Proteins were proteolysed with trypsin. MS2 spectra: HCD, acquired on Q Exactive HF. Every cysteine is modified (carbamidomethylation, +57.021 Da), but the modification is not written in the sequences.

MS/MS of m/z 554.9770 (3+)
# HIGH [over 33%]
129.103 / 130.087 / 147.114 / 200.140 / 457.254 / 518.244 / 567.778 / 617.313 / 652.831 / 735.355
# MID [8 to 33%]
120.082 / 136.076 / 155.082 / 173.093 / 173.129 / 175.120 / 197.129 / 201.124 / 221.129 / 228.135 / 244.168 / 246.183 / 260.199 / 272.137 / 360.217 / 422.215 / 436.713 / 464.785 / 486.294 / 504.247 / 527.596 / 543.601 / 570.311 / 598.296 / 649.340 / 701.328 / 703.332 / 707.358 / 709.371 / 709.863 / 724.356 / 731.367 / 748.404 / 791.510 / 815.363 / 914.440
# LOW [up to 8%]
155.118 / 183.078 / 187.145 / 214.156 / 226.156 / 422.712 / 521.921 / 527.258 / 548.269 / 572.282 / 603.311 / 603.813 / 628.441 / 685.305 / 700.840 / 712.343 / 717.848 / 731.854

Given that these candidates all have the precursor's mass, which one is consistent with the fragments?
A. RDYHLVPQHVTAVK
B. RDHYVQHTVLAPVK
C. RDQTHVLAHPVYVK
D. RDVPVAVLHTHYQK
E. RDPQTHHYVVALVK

Candidate E. b and y ion matches: 4 for A, 4 for B, 4 for C, 2 for D and 14 for E.

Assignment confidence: 99%
What each peak is: 129.103 -> y1-H2O, 130.087 -> y1-NH3, 136.076 -> imm(Y), 147.114 -> y1, 246.183 -> y2, 272.137 -> b2, 436.713 -> b7^2, 464.785 -> y8^2, 518.244 -> b8^2, 567.778 -> b9^2, 598.296 -> b5, 617.313 -> b10^2, 628.441 -> y6, 652.831 -> b11^2, 707.358 -> a6, 709.371 -> b12^2, 735.355 -> b6, 791.510 -> y7